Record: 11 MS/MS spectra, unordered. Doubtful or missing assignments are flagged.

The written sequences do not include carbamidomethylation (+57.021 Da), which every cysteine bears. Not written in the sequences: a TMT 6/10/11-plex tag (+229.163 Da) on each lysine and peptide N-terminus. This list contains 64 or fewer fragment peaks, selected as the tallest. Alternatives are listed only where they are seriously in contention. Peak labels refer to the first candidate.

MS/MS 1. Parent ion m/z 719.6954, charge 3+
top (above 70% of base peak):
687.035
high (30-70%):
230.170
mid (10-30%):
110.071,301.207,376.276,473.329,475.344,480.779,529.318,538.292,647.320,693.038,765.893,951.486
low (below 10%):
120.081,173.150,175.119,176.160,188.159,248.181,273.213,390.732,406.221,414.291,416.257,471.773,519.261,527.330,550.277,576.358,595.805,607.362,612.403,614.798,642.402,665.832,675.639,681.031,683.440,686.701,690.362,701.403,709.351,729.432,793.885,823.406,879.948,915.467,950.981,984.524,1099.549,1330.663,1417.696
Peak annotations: 376.276 y1 +K | 473.329 y2 +P | 416.257 y5^2 +MAR | 480.779 y6^2 +E | 538.292 y7^2 +D | 595.805 y8^2 +D | 301.207 b1 +A | 414.291 b2 +L | 529.318 b3 +D | 642.402 b4 +I | 729.432 b5 +S | 612.403 y3-17 | 683.440 y4-17 | 471.773 y6-18^2 | 1330.663 y10-98 | 665.832 y10-98^2 | 1417.696 y11-98 | 709.351 y11-98^2 | 765.893 y12-98^2 | 823.406 y13-98^2 | 879.948 y14-98^2 | 984.524 b8-98 | 1099.549 b9-98 | 793.885 b13-98^2 | 273.213 a1 | 687.035 p-98^3 | 230.170 tag ion
Top candidate: ALDISAS[Phospho]DDEMARPK
Match confidence: 0.98
Chemical formula: C82[13C]8H152N21[15N]2O33PS | Bonds covered: 11 of 14 | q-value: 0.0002 | Protein: Acylamino-acid-releasing enzyme (Apeh, P13676) | Species: Rattus norvegicus

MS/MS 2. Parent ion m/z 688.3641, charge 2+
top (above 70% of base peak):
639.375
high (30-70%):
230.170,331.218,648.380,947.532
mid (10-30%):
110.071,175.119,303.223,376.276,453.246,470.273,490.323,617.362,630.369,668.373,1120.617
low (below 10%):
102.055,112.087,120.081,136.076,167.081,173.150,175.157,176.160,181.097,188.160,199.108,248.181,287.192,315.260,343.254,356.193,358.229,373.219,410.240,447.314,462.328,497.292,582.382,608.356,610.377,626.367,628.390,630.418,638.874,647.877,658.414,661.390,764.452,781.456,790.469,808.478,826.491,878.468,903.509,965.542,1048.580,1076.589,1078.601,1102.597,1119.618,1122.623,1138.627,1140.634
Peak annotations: 175.119 y1 +R | 373.219 y3 +PT | 470.273 y4 +P | 668.373 y6 +PT | 781.456 y7 +L | 331.218 b1 +T | 356.193 y3-17 | 453.246 y4-17 | 947.532 y9-98 | 497.292 b3-98 | 610.377 b4-98 | 808.478 b6-98 | 303.223 a1 | 639.375 p-98^2 | 181.097 int PT-18 | 199.108 int PT | 112.087 imm(R-17) | 230.170 tag ion
Top candidate: TPS[Phospho]LPTPPTR
Match confidence: 0.95
Chemical formula: C55[13C]4H100N14[15N]O20P | Bonds covered: 6 of 9 | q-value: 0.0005

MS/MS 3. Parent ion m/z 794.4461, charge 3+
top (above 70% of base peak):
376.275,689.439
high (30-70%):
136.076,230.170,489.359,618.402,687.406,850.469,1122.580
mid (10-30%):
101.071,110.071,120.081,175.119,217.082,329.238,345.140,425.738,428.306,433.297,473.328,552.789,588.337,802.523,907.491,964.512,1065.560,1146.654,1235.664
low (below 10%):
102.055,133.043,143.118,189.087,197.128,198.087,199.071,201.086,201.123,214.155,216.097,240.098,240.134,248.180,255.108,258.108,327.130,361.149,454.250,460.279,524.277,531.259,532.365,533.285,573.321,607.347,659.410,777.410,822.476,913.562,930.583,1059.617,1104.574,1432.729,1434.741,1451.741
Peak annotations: 376.275 y1 +K | 489.359 y2 +L | 618.402 y3 +E | 689.439 y4 +A | 802.523 y5 +I | 930.583 y6 +Q | 1059.617 y7 +E | 1146.654 y8 +S | 329.238 b1 +V | 428.306 b2 +V | 588.337 b3 +C | 687.406 b4 +V | 850.469 b5 +Y | 907.491 b6 +G | 964.512 b7 +G | 1065.560 b8 +T | 1122.580 b9 +G | 1235.664 b10 +I | 1451.741 b12 +SE | 913.562 y6-17 | 1104.574 b9-18 | 659.410 a4 | 822.476 a5 | 189.087 int SE-28 | 198.087 int GGT-18 | 199.071 int SE-18 | 201.086 int AE | 201.123 int IS | 216.097 int GGT | 217.082 int SE | 240.098 int EQ-18 | 258.108 int EQ | 327.130 int SEQ-18 | 345.140 int SEQ | 101.071 imm(Q) | 102.055 imm(E) | 133.043 imm(C(cam)) | 136.076 imm(Y) | 230.170 tag ion
Top candidate: VVCVYGGTGISEQIAELK
Match confidence: 0.99
Chemical formula: C100[13C]8H179N23[15N]2O32S | Bonds covered: 17 of 17 | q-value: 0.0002 | Protein: Probable ATP-dependent RNA helicase DDX46 (Ddx46, Q62780) | Species: Rattus norvegicus

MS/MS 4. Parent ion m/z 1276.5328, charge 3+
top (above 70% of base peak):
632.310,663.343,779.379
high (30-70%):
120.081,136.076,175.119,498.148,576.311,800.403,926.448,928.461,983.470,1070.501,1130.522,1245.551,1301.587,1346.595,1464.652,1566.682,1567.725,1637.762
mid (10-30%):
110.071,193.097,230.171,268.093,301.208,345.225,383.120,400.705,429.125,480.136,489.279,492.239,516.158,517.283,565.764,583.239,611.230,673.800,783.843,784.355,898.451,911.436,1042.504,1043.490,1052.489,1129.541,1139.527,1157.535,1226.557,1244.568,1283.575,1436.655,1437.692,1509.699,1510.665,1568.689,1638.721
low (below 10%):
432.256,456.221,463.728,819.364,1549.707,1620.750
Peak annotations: 175.119 y1 +R | 345.225 y3 +GL | 432.256 y4 +S | 489.279 y5 +G | 576.311 y6 +S | 663.343 y7 +S | 800.403 y8 +H | 400.705 y8^2 | 928.461 y9 +Q | 1043.490 y10 +D | 1130.522 y11 +S | 565.764 y11^2 | 1245.551 y12 +D | 1346.595 y13 +T | 673.800 y13^2 | 1566.682 y15 +GY | 783.843 y15^2 | 819.364 y16^2 +A | 301.208 b1 +A | 517.283 b3 +SE | 632.310 b4 +D | 779.379 b5 +F | 926.448 b6 +F | 983.470 b7 +G | 1070.501 b8 +S | 1157.535 b9 +S | 1244.568 b10 +S | 1301.587 b11 +G | 1464.652 b12 +Y | 911.436 y9-17 | 456.221 y9-17^2 | 1052.489 b8-18 | 1139.527 b9-18 | 1226.557 b10-18 | 1283.575 b11-18 | 898.451 a6 | 1042.504 a8 | 1129.541 a9 | 1436.655 a12 | 110.071 imm(H) | 120.081 imm(F) | 136.076 imm(Y) | 230.171 tag ion
Top candidate: ASEDFFGSSSGYSS[Phospho]EDDLAGYTDSDQHSSGSGLR
Match confidence: 0.70
Other candidates: ASEDFFGSSSGYS[Phospho]SEDDLAGYTDSDQHSSGSGLR - 0.30

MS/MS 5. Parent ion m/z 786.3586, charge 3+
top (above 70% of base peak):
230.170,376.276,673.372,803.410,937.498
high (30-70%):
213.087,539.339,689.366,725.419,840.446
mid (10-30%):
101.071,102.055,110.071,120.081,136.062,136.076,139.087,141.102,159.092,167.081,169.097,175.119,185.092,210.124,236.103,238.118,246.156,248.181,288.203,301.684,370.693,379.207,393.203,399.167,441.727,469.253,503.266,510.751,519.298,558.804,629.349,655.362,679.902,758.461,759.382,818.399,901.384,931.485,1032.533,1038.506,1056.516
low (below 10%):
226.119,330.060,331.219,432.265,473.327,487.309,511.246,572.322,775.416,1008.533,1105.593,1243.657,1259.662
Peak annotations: 376.276 y1 +K | 539.339 y2 +Y | 725.419 y3 +W | 840.446 y4 +D | 937.498 y5 +P | 469.253 y5^2 | 1008.533 y6 +A | 1105.593 y7 +P | 331.219 b1 +T | 432.265 b2 +T | 519.298 b3 +S | 901.384 b6 +T[Phospho]SN | 689.366 b5-98 | 803.410 b6-98 | 141.102 int PA-28 | 167.081 int PS-18 | 169.097 int PA | 185.092 int PS | 213.087 int PD | 399.167 int PDW | 136.076 imm(Y) | 159.092 imm(W) | 230.170 tag ion
Top candidate: TTST[Phospho]SNPSS[Phospho]PAPDWYK
Match confidence: 0.40
Other candidates: TTSTS[Phospho]NPSS[Phospho]PAPDWYK - 0.35; TTST[Phospho]SNPS[Phospho]SPAPDWYK - 0.10; TTSTS[Phospho]NPS[Phospho]SPAPDWYK - 0.10
Protein: Transcriptional regulator ATRX (Atrx, A0A8I6GFB1) | Species: Rattus norvegicus

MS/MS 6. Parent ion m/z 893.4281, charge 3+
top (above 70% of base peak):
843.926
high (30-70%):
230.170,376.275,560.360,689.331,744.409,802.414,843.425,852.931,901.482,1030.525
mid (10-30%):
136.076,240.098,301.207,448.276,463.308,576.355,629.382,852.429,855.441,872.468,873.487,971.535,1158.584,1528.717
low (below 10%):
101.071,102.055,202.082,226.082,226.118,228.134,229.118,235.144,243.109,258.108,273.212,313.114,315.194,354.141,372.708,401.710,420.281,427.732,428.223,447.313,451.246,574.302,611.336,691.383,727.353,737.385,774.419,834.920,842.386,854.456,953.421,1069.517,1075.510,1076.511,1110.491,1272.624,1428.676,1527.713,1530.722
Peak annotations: 376.275 y1 +K | 463.308 y2 +S | 560.360 y3 +P | 727.353 y4 +S[Phospho] | 842.386 y5 +D | 1069.517 y7 +VQ | 1110.491 y17^2 | 574.302 b3 +TQD | 689.331 b4 +D | 802.414 b5 +L | 901.482 b6 +V | 1030.525 b7 +E | 1158.584 b8 +Q | 1272.624 b9 +N | 629.382 y4-98 | 315.194 y4-98^2 | 744.409 y5-98 | 372.708 y5-98^2 | 872.468 y6-98 | 953.421 y6-17 | 971.535 y7-98 | 1428.676 b11-18 | 774.419 a5 | 873.487 a6 | 202.082 int NS | 228.134 int VQ | 229.118 int DL | 240.098 int EQ-18 | 243.109 int QN | 258.108 int EQ | 101.071 imm(Q) | 102.055 imm(E) | 136.076 imm(Y) | 230.170 tag ion
Top candidate: TQDDLVEQNSSYVQDS[Phospho]PSK
Match confidence: 0.99
Chemical formula: C104[13C]8H179N26[15N]2O45P | Bonds covered: 14 of 18 | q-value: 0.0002 | Protein: mRNA cap guanine-N(7) methyltransferase (Rnmt, Q5U2U7) | Species: Rattus norvegicus

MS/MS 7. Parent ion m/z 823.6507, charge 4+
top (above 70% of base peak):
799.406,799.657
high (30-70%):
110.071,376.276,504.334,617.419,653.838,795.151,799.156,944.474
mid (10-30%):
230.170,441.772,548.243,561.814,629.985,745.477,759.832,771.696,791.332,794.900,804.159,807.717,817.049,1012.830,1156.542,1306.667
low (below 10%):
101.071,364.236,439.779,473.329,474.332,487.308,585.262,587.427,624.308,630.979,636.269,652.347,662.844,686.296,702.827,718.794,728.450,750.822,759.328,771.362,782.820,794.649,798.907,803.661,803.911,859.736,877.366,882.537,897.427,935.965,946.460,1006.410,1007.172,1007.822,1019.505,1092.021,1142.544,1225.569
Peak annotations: 376.276 y1 +K | 504.334 y2 +Q | 617.419 y3 +L | 745.477 y4 +Q | 882.537 y5 +H | 441.772 y5^2 | 652.347 y8^2 +YEE | 944.474 y13^2 | 629.985 y13^3 | 587.427 b1 +K | 439.779 b3^2 +YQ | 561.814 b5^2 +ED | 702.827 b7^2 +S[Phospho]D | 487.308 y2-17 | 728.450 y4-17 | 935.965 y13-17^2 | 1306.667 b7-98 | 653.838 b7-98^2 | 1092.021 b14-98^2 | 1156.542 b15-98^2 | 799.156 p-98^4 | 585.262 int PERSD | 101.071 imm(Q) | 110.071 imm(H) | 230.170 tag ion | 799.406 p-98^4 13C | 799.657 p-98^4 13C2
Top candidate: KYQEDS[Phospho]DPERSDYEEHQLQK
Match confidence: 0.99
Chemical formula: C130[13C]12H219N33[15N]3O51P | Bonds covered: 10 of 19 | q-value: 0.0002 | Protein: RNA demethylase ALKBH5 (Alkbh5, D3ZKD3) | Species: Rattus norvegicus

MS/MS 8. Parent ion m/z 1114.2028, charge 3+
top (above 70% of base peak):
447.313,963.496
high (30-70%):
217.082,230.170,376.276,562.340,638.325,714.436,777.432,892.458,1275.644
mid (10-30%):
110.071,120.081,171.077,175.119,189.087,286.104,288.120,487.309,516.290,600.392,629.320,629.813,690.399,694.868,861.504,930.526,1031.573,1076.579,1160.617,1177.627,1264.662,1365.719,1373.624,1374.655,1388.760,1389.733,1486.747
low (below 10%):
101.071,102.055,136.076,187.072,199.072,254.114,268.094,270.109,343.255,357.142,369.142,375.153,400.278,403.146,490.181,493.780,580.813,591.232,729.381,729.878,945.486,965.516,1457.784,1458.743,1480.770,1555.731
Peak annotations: 376.276 y1 +K | 447.313 y2 +A | 562.340 y3 +D | 690.399 y4 +Q | 777.432 y5 +S | 892.458 y6 +D | 963.496 y7 +A | 1076.579 y8 +I | 1177.627 y9 +T | 1264.662 y10 +S | 1365.719 y11 +T | 343.255 b1 +L | 400.278 b2 +G | 487.309 b3 +S | 600.392 b4 +L | 714.436 b5 +N | 861.504 b6 +F | 1373.624 b10 | 945.486 y7-18 | 930.526 b7-98 | 1031.573 b8-98 | 1160.617 b9-98 | 1275.644 b10-98 | 1555.731 b12-18 | 171.077 int TS-18 | 187.072 int AD | 189.087 int TS | 199.072 int SE-18 | 217.082 int SE | 270.109 int SEA-18 | 288.120 int SEA | 375.153 int SSEA | 403.146 int SEAD | 101.071 imm(Q) | 102.055 imm(E) | 120.081 imm(F) | 230.170 tag ion
Top candidate: LGSLNFS[Phospho]TEDLSSEADTSTIADSQDAK
Match confidence: 0.85
Other candidates: LGSLNFST[Phospho]EDLSSEADTSTIADSQDAK - 0.10
Chemical formula: C131[13C]8H225N32[15N]2O58P | Bonds covered: 18 of 26 | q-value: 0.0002 | Protein: protein-serine/threonine phosphatase (Ssh1, A0A8I6B0P9) | Species: Rattus norvegicus

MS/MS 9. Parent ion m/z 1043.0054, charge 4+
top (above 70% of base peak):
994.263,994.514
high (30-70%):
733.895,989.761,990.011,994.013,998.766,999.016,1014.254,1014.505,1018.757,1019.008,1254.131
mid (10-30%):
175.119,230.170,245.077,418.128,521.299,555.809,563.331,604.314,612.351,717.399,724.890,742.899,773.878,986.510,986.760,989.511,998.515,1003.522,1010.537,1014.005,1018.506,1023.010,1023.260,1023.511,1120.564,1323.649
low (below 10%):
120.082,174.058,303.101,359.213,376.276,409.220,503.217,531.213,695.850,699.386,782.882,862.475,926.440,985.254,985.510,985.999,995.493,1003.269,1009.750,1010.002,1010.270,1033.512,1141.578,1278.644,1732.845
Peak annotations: 175.119 y1 +R | 563.331 y4 +LFQ | 862.475 y7 +VAE | 1120.564 y9 +EE | 782.882 y13^2 | 1732.845 y15 +PA | 1141.578 y20^2 | 1254.131 y22^2 +PQ | 359.213 b1 +E | 604.314 b4 +SSA | 717.399 b5 +I | 521.299 b8^2 +PAR | 773.878 y13-18^2 | 1033.512 y18-17^2 | 699.386 b5-18 | 555.809 b9-98^2 | 612.351 b10-98^2 | 695.850 b11-18^2 | 1018.506 p-98^4 | 120.082 imm(F) | 230.170 tag ion | 1018.757 p-98^4 13C | 1019.008 p-98^4 13C2
Top candidate: ESSAIPARS[Phospho]LSSS[Phospho]PQAQPPRPAELSDEEVAELFQR
Match confidence: 0.40
Other candidates: ESSAIPARS[Phospho]LS[Phospho]SSPQAQPPRPAELSDEEVAELFQR - 0.40; ESSAIPARS[Phospho]LSS[Phospho]SPQAQPPRPAELSDEEVAELFQR - 0.10
Protein: GRIP1-associated protein 1 (Gripap1, Q9JHZ4) | Species: Rattus norvegicus

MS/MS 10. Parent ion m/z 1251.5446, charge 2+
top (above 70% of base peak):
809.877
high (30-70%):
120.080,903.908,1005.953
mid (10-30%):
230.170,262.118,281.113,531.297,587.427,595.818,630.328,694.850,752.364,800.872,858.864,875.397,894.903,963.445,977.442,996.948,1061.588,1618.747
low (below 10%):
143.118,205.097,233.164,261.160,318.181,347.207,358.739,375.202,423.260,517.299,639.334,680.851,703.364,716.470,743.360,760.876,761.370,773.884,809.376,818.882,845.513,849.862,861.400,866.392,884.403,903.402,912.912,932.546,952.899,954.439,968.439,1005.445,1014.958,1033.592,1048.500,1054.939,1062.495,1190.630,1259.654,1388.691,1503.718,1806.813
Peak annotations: 281.113 y2 +FD | 587.427 b1 +K | 716.470 b2 +E | 845.513 b3 +E | 932.546 b4 +S | 1061.588 b5 +E | 1190.630 b6 +E | 858.864 b10^2 | 952.899 b12^2 +MG | 1054.939 b14^2 +FG | 1259.654 b7-98 | 1388.691 b8-98 | 694.850 b8-98^2 | 1503.718 b9-98 | 752.364 b9-98^2 | 1618.747 b10-98 | 809.877 b10-98^2 | 849.862 b10-18^2 | 875.397 b11-98^2 | 1806.813 b12-98 | 903.908 b12-98^2 | 977.442 b13-98^2 | 1005.953 b14-98^2 | 1062.495 b15-98^2 | 1033.592 a5 | 205.097 int GF | 233.164 int LF-28 | 261.160 int LF | 262.118 int GFG | 318.181 int FGL | 375.202 int GFGL | 120.080 imm(F) | 230.170 tag ion
Top candidate: KEESEES[Phospho]EDDMGFGLFD
Match confidence: 0.90
Chemical formula: C98[13C]8H159N20[15N]2O43PS | Bonds covered: 10 of 16

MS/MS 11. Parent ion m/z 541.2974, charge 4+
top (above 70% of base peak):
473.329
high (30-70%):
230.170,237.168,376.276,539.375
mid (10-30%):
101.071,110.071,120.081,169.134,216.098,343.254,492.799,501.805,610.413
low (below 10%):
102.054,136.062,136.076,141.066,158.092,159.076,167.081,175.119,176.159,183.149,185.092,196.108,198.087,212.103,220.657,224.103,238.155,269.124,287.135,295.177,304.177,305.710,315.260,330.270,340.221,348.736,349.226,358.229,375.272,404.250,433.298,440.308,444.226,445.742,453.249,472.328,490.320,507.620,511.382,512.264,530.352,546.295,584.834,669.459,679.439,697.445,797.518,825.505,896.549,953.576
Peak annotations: 376.276 y1 +K | 473.329 y2 +P | 237.168 y2^2 | 343.254 b1 +L | 440.308 b2 +P | 539.375 b3 +V | 610.413 b4 +A | 697.445 b5 +S | 825.505 b6 +Q | 896.549 b7 +A | 584.834 y10-98^2 | 679.439 b5-18 | 315.260 a1 | 511.382 a3 | 141.066 int AS-18 | 159.076 int AS | 198.087 int SQ-18 | 216.098 int SQ | 269.124 int ASQ-18 | 287.135 int ASQ | 101.071 imm(Q) | 230.170 tag ion
Top candidate: LPVASQASQGTGS[Phospho]PVPK
Match confidence: 0.85
Other candidates: LPVASQAS[Phospho]QGTGSPVPK - 0.10; LPVASQASQGT[Phospho]GSPVPK - 0.05
Chemical formula: C86[13C]8H159N22[15N]2O31P | Bonds covered: 9 of 16 | Protein: YEATS domain-containing protein 2 (Yeats2, A6JSC0) | Species: Rattus norvegicus

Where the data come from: Source species: Rattus norvegicus. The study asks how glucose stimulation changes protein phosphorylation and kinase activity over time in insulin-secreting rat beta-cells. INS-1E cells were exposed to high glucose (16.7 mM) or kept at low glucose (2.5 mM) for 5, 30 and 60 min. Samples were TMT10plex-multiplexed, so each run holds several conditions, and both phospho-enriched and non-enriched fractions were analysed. RIPA lysis, TCEP reduction, iodoacetamide alkylation, methanol/chloroform precipitation, trypsin/LysC digestion, TMT10plex labelling and pooling, TiO2 phosphopeptide enrichment; nano RP-LC MS/MS on an LTQ Orbitrap Elite with C18 PepMap columns. Enzymatic digestion was performed using trypsin. Instrument = LTQ Orbitrap Elite.